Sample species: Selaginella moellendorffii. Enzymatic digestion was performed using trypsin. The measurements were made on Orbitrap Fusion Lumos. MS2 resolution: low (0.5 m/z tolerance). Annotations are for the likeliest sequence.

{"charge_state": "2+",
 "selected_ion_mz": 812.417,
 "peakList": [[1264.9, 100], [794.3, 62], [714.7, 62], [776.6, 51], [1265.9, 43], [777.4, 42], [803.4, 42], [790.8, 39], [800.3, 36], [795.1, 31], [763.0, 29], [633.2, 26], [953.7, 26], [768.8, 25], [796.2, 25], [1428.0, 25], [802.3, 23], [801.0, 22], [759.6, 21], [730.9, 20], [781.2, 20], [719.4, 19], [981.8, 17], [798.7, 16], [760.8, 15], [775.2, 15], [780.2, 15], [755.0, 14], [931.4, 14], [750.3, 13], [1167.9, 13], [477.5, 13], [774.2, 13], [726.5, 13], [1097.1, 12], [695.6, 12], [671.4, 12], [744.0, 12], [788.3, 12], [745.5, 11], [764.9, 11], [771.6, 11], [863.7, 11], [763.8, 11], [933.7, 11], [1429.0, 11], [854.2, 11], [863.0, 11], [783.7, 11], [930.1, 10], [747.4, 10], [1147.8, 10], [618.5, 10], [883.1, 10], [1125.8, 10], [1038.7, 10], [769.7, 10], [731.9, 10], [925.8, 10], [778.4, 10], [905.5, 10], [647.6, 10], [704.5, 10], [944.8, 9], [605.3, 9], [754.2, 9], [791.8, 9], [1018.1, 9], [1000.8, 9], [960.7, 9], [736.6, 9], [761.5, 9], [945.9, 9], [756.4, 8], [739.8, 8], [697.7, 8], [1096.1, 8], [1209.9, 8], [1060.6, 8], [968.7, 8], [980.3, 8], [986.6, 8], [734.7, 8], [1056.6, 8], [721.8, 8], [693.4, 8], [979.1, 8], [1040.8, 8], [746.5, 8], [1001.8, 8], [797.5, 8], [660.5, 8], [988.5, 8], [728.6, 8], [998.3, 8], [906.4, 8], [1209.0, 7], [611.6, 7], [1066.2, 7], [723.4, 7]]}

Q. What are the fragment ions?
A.
477.5,y4
790.8,y7
953.7,y8
1167.9,y10
1264.9,y11
633.2,y11²⁺
1428.0,y12
714.7,y12²⁺
1147.8,b10
1000.8,b9-H2O
803.4,precursor-H2O²⁺
791.8,y7 M+1
1265.9,y11 M+1
1429.0,y12 M+1

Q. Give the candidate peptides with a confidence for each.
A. VPYPTLYALESENK
Confidence: secure, 99%